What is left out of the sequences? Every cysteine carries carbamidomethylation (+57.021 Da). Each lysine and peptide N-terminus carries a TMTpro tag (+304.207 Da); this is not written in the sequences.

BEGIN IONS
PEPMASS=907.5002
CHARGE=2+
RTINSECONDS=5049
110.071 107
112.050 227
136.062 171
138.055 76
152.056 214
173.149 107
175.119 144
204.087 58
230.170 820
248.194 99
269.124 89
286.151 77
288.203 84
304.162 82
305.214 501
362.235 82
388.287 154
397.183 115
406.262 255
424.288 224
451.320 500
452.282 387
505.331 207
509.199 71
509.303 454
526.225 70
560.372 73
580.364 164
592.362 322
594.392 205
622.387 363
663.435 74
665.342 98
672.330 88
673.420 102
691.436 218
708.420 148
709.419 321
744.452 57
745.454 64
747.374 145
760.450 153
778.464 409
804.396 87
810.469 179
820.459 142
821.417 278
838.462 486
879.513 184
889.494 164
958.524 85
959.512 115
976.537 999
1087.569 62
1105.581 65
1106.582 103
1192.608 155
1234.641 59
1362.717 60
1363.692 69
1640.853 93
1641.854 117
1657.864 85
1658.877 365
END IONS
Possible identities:
1. FGISEPGNQEK (almost certain, 99%)
Molecular formula: C68[13C]14H130N16[15N]4O25 | Bonds covered: 8 of 10 | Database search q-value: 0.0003 | Precursor neutral mass: 1812.986 Da | Order taken from the database: P6-N8
Interpreted peaks: 269.12 internal PGN; 305.21 whole tag; 397.18 internal PGNQ; 424.29 a1; 451.32 y1; 452.28 b1; 509.30 b2; 526.23 internal PGNQE; 580.36 y2; 594.39 a3; 622.39 b3; 708.42 y3; 709.42 b4; 810.47 a5; 820.46 b5-H2O; 838.46 b5; 958.52 y6-H2O; 959.51 y6-NH3; 976.54 y6; 1087.57 y7-H2O; 1105.58 y7; 1106.58 b8; 1192.61 y8; 1234.64 b9; 1362.72 y10

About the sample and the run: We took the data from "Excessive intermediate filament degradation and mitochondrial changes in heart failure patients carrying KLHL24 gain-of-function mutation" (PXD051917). Sample organism: Homo sapiens. Digested with trypsin. Instrument = Orbitrap Exploris 480; fragmentation = HCD.